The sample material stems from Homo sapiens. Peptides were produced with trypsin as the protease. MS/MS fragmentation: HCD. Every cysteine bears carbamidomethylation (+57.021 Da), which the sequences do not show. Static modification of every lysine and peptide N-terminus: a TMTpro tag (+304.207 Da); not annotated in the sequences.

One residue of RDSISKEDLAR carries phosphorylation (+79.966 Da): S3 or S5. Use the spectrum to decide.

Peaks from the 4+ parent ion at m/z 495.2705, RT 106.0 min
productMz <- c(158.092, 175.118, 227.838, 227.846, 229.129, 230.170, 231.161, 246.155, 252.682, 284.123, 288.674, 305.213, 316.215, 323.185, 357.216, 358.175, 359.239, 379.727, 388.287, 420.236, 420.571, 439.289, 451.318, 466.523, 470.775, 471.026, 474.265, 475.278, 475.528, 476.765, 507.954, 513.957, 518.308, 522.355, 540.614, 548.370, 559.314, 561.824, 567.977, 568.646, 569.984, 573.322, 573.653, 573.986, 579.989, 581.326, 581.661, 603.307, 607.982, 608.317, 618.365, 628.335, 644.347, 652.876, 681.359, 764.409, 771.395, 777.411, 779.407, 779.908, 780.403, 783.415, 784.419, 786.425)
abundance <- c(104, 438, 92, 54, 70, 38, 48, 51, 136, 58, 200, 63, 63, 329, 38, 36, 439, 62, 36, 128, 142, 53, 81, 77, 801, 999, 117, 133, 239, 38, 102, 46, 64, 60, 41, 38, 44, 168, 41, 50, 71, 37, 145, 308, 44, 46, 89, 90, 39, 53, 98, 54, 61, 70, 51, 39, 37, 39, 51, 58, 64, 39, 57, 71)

The ions y7^2+ at 561.824 and y8^2+ at 618.365 fit S3 and not S5. S3 carries the modification: RDS[+79.9663]ISKEDLAR.

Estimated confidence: confident
Peaks accounted for: y1 = 175.118, y2 = 246.155, y3 = 359.239, y4 = 474.265, y5 = 603.307, y6^2+ = 518.308, y7^2+ = 561.824, y8^2+ = 618.365, b1^2+ = 231.161, b2^2+ = 288.674, b8^3+ = 540.614, y1-17 = 158.092, y2-17 = 229.129, y9-98^2+ = 652.876, b2-17 = 559.314, b3-98^2+ = 323.185, b4-98^2+ = 379.727, precursor-98^4+ = 470.775, SKED internal = 764.409, tag ion = 305.213, precursor-98^4+ isotope = 471.026